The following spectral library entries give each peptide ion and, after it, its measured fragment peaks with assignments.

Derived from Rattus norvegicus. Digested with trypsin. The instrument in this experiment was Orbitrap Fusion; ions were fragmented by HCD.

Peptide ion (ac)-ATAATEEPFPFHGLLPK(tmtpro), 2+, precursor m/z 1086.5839
120.081 <3> [F immonium] 173.092 <2> [internal TA] 173.501 <4> 195.087 <3> [internal HG] 197.092 <14> [b2-H2O] 215.103 <10> [b2]
217.133 <10> [internal PF-CO] 226.118 <3> [internal TAA-H2O] 230.170 <5> 231.097 <3> [internal TE] 244.129 <3> [internal TAA] 245.128 <8> [internal PF]
258.145 <2> [a3] 259.092 <3> [internal EE] 268.129 <27> [b3-H2O] 284.124 <3> 286.140 <36> [b3] 290.161 <3>
305.214 <5> [intact tag] 308.172 <6> [internal HGL] 327.166 <5> 342.181 <3> [internal PFP] 354.192 <5> 357.177 <31> [b4]
360.140 <4> [internal TEE] 370.151 <7> 382.187 <8> [internal PFH] 388.288 <4> 421.255 <8> [internal HGLL] 422.203 <3>
439.209 <5> [internal PFHG] 440.214 <22> [b5-H2O] 451.319 <14> [y1] 458.224 <10> [b5] 461.254 <3> 484.814 <7>
489.249 <4> [internal PFPF] 524.297 <6> 547.370 <4> 548.372 <100> [y2] 552.292 <14> [internal PFHGL] 569.256 <15> [b6-H2O]
587.266 <3> [b6] 598.313 <5> 606.874 <10> [y8^2+] 626.308 <5> [internal PFPFH] 637.381 <5> 661.456 <17> [y3]
665.376 <16> [internal PFHGLL] 680.409 <3> [y9^2+] 683.329 <5> [internal PFPFHG] 698.298 <3> [b7-H2O] 728.935 <6> [y10^2+] 768.418 <4>
774.540 <4> [y4] 784.450 <4> [y11-H2O^2+] 796.413 <7> 831.561 <17> [y5] 909.497 <9> 968.620 <9> [y6]
1212.741 <7> [y8] 1398.630 <2> [b13] 1456.862 <5> [y10] 1511.717 <2> [b14]
P(correct): 0.99

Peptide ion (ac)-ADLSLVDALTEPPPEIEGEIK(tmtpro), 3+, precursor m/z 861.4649
167.118 <5> [internal PP-CO] 173.501 <17> 195.112 <9> [internal PP] 199.107 <6> [internal EP-CO] 201.123 <21> [internal LS] 215.139 <4> [internal LT]
227.102 <16> [internal EP] 229.082 <9> [b2] 229.118 <8> [internal DL] 230.170 <11> 243.134 <4> [internal EI] 256.075 <6>
298.139 <23> [internal DLS-H2O] 305.214 <9> [intact tag] 314.171 <11> [a3] 316.150 <4> [internal DLS] 324.155 <13> [b3-H2O] 329.145 <5>
340.186 <9> [internal PEI] 342.165 <29> [b3] 348.256 <5> 354.075 <5> 371.102 <43> 409.245 <5>
411.187 <100> [b4-H2O] 415.218 <6> [internal SLVD] 421.208 <11> [internal EPPP] 425.148 <7> 429.197 <28> [b4] 437.239 <8> [internal PPEI]
451.319 <89> [y1] 453.143 <4> 470.170 <11> 506.297 <7> 509.304 <8> 510.307 <11>
524.271 <67> [b5-H2O] 534.292 <9> [internal PPPEI] 542.281 <23> [b5] 562.351 <5> 564.403 <31> [y2] 566.281 <7> [internal PPEIE]
568.170 <4> 580.362 <34> 585.196 <6> 609.847 <9> [y8^2+] 617.223 <11> 641.349 <15> [b6]
658.374 <55> [y9^2+] 663.334 <10> [internal PPPEIE] 693.446 <39> [y3] 706.900 <39> [y10^2+] 750.467 <27> [y4] 752.345 <6>
806.530 <16> 849.398 <8> 879.508 <16> [y5] 893.561 <28> 962.482 <4> 992.594 <6> [y6]
1006.645 <23> 1218.688 <14> [y8] 1315.740 <7> [y9] 1412.793 <5> [y10]
P(correct): 0.99

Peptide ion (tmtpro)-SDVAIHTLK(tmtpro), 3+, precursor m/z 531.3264
156.077 <3> 166.061 <2> 166.097 <2> 173.501 <3> 175.119 <3> 187.144 <3>
193.108 <4> 195.087 <4> 211.119 <2> [internal HT-CO] 213.098 <2> 221.103 <5> [internal HT-H2O] 223.155 <2> [internal IH-CO]
230.170 <8> 232.177 <2> 233.180 <4> 239.114 <13> [internal HT] 251.150 <4> [internal IH] 278.692 <6>
290.161 <2> 302.694 <3> 305.214 <11> [intact tag] 306.192 <2> 316.177 <2> 323.225 <3>
334.187 <2> [internal IHT-H2O] 352.197 <3> [internal IHT] 388.288 <4> 392.247 <5> [b1] 392.754 <21> [y4-H2O^2+] 401.759 <11> [y4^2+]
418.299 <2> 420.269 <7> 428.782 <2> 449.295 <2> [y5-H2O^2+] 451.320 <48> [y1] 464.264 <8> [b6^2+]
489.335 <3> 491.785 <2> 492.775 <3> 500.311 <8> 505.783 <8> [b7-H2O^2+] 507.273 <42> [b2]
514.788 <6> [b7^2+] 525.323 <4> [prec-H2O^3+] 533.231 <2> 548.327 <3> 564.404 <40> [y2] 578.346 <5> [a3]
605.339 <2> 606.341 <42> [b3] 621.425 <2> 647.441 <3> [y3-H2O] 649.384 <7> [a4] 665.451 <39> [y3]
675.435 <5> 676.375 <3> 677.378 <100> [b4] 707.411 <2> 709.922 <2> 762.467 <9> [a5]
784.499 <7> [y4-H2O] 789.460 <2> 790.462 <48> [b5] 802.510 <13> [y4]
P(correct): 0.99

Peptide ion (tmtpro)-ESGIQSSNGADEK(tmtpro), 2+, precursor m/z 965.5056
173.149 <6> 173.497 <18> 173.502 <29> 178.166 <7> 230.170 <73> 232.177 <17>
233.180 <31> 248.194 <6> 305.214 <60> [intact tag] 362.235 <7> 388.287 <15> 406.262 <20> [a1]
434.257 <100> [b1] 451.319 <69> [y1] 493.294 <8> [a2] 521.288 <36> [b2] 562.352 <9> [y2-H2O] 578.310 <54> [b3]
580.362 <75> [y2] 663.399 <43> [a4] 691.394 <65> [b4] 695.388 <23> [y3] 708.420 <8> 766.426 <13> [y4]
819.452 <46> [b5] 823.447 <32> [y5] 861.540 <6> 869.973 <7> 888.475 <7> [b6-H2O] 906.484 <23> [b6]
921.577 <6> 937.489 <20> [y6] 943.000 <9> 952.420 <8> 956.999 <37> 993.515 <9> [b7]
994.520 <9> [b7 M+1] 1024.523 <19> [y7] 1093.546 <7> [y8-H2O] 1107.559 <10> [b8] 1108.561 <16> 1111.553 <26> [y8]
1165.583 <11> 1221.596 <8> [y9-H2O] 1222.590 <11> [y9-NH3] 1223.590 <13> [y9-NH3 M+1] 1236.622 <7> 1239.609 <10> [y9]
1240.616 <20> 1336.614 <8> 1350.643 <8> [b11] 1351.645 <28> 1410.719 <9> 1480.695 <12>
1497.748 <15> 1626.794 <10> 1752.858 <7> 1753.844 <8> 1757.853 <6> 1758.853 <10>
1769.862 <17> 1770.865 <49> 1773.875 <30> 1775.881 <31>
P(correct): 0.99

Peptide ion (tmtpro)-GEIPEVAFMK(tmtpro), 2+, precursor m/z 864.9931
159.092 <55> 169.134 <19> 173.499 <29> 175.119 <16> 186.124 <28> 197.128 <20>
214.119 <20> 227.103 <13> 230.170 <40> 233.181 <11> 242.186 <23> 270.181 <9>
271.140 <11> 305.214 <32> [intact tag] 313.130 <8> 361.198 <22> 362.236 <30> [b1] 388.288 <9>
392.725 <11> 442.273 <15> 447.325 <14> 451.320 <51> [y1] 463.283 <13> [a2] 468.276 <8>
475.320 <29> 491.278 <100> [b2] 499.294 <8> 576.367 <26> [a3] 582.360 <19> [y2] 588.404 <28>
604.362 <69> [b3] 610.829 <16> 639.339 <11> 685.374 <14> 696.852 <30> 726.370 <11>
729.428 <24> [y3] 740.368 <32> 765.874 <33> 769.886 <9> 772.489 <8> 774.879 <79>
783.884 <28> 784.442 <18> 800.465 <20> [y4] 801.409 <9> 810.416 <13> 819.421 <25>
824.413 <52> 830.457 <22> [b5] 833.417 <31> 897.525 <15> 899.534 <10> [y5] 929.526 <16> [b6]
931.480 <13> 957.477 <9> 1000.562 <16> [b7] 1083.589 <19> 1125.629 <40> [y7] 1141.563 <34>
1424.766 <7> 1567.831 <10> 1568.827 <25> 1572.844 <24>
P(correct): 0.99